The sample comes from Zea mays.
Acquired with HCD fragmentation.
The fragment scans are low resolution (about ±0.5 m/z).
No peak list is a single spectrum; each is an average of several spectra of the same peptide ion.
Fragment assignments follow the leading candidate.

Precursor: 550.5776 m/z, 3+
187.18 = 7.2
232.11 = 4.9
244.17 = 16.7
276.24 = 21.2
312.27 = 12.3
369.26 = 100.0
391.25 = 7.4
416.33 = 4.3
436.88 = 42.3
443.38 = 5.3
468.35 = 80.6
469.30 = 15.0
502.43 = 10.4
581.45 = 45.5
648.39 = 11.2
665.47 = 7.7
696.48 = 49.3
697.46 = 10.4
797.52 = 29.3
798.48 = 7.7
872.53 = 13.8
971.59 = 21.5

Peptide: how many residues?
15 amino acid residues.

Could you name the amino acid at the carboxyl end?
Arginine, written R.

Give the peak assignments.
312.27 = y2, 369.26 = y3, 468.35 = y4, 469.30 = y4 M+1, 581.45 = y5, 696.48 = y6, 697.46 = y6 M+1, 797.52 = y7, 798.48 = y7 M+1, 971.59 = y9

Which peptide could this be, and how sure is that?
* C[Carbamidomethyl]STQDSSSTDLVGHR | secure, 99%

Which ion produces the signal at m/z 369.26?
The ion observed at m/z 369.26 is y3. It represents the last 3 residues (GHR), charge 1+.